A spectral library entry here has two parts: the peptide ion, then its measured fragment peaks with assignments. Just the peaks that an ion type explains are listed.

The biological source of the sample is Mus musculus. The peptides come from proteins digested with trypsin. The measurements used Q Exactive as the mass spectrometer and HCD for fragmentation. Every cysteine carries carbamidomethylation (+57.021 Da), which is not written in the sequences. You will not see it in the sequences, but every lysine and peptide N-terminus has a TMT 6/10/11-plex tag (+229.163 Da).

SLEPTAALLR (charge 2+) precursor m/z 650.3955
[102.055]=116 <imm(E)>
[112.087]=61 <imm(R-NH3)>
[158.092]=141 <y1-NH3>
[175.119]=825 <y1>
[230.170]=999 <intact tag>
[252.134]=49 <int. PTA-H2O>
[270.145]=51 <int. PTA>
[271.176]=151 <y2-NH3>
[288.202]=79 <y2>
[289.206]=145 <a1>
[317.202]=306 <b1>
[341.182]=129 <int. PTAA>
[401.287]=43 <y3>
[402.291]=102 <a2>
[430.285]=189 <b2>
[454.265]=69 <int. PTAAL>
[472.325]=36 <y4>
[531.333]=150 <a3>
[543.363]=45 <y5>
[559.327]=582 <b3>
[641.390]=97 <p-H2O²⁺>
[724.432]=52 <y7-NH3>
[739.416]=83 <b5-H2O>
[741.460]=592 <y7>
[757.427]=130 <b5>
[800.470]=47 <a6>
[828.464]=245 <b6>
[870.501]=116 <y8>
[899.502]=472 <b7>
[983.587]=126 <y9>
[1012.585]=152 <b8>
Match probability: 99%

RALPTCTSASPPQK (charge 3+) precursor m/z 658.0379
[101.071]=92 <imm(Q)>
[133.043]=78 <imm(C(cam))>
[230.170]=520 <intact tag>
[292.682]=101 <y3-NH3²⁺>
[301.196]=459 <y3²⁺>
[349.723]=554 <y4²⁺>
[376.275]=498 <y1>
[464.765]=102 <b6²⁺>
[504.332]=258 <y2>
[506.283]=90 <b7-H2O²⁺>
[515.288]=170 <b7²⁺>
[549.799]=309 <b8-H2O²⁺>
[553.365]=103 <b3-NH3>
[558.804]=366 <b8²⁺>
[585.317]=135 <b9-H2O²⁺>
[594.322]=220 <b9²⁺>
[601.385]=999 <y3>
[628.835]=142 <b10-H2O²⁺>
[637.837]=139 <b10²⁺>
[698.438]=790 <y4>
[785.470]=107 <y5>
[1246.676]=337 <a10>
[1256.654]=85 <b10-H2O>
[1274.667]=107 <b10>
Match probability: 99%

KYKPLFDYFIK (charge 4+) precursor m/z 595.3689
[120.081]=672 <imm(F)>
[136.075]=289 <imm(Y)>
[183.149]=76 <int. PL-CO>
[211.144]=65 <int. PL>
[230.170]=568 <intact tag>
[294.217]=35 <b1²⁺>
[369.920]=121 <b3³⁺>
[376.275]=844 <y1>
[439.966]=148 <b5³⁺>
[473.239]=30 <int. PLFD>
[488.988]=70 <b6³⁺>
[489.358]=451 <y2>
[527.331]=999 <b7³⁺>
[554.377]=89 <b3²⁺>
[581.685]=109 <b8³⁺>
[587.425]=24 <b1>
[630.708]=37 <b9³⁺>
[636.427]=200 <y3>
[659.443]=61 <b5²⁺>
[732.978]=30 <b6²⁺>
[790.493]=473 <b7²⁺>
[799.489]=140 <y4>
[814.986]=53 <y9²⁺>
[872.025]=65 <b8²⁺>
[914.517]=59 <y5>
[945.561]=28 <b9²⁺>
[1061.583]=31 <y6>
[1271.729]=41 <y8>
Match probability: 99%

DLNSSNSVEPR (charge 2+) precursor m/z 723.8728
[112.087]=63 <imm(R-NH3)>
[158.092]=88 <y1-NH3>
[175.119]=264 <y1>
[230.170]=184 <intact tag>
[254.160]=42 <y2-H2O>
[255.145]=238 <y2-NH3>
[272.171]=999 <y2>
[345.197]=283 <b1>
[430.285]=44 <a2>
[458.283]=84 <b2>
[572.323]=90 <b3>
[659.359]=112 <b4>
[714.867]=53 <p-H2O²⁺>
[715.356]=35 <p-NH3²⁺>
[746.388]=66 <b5>
[788.387]=38 <y7>
[860.430]=88 <b6>
[875.419]=45 <y8>
[919.464]=55 <a7>
[929.451]=93 <b7-H2O>
[947.460]=172 <b7>
[989.464]=75 <y9>
[1018.536]=56 <a8>
[1028.519]=30 <b8-H2O>
[1046.530]=77 <b8>
[1102.547]=200 <y10>
[1158.547]=43 <b9-NH3>
[1175.571]=171 <b9>
Match probability: 99%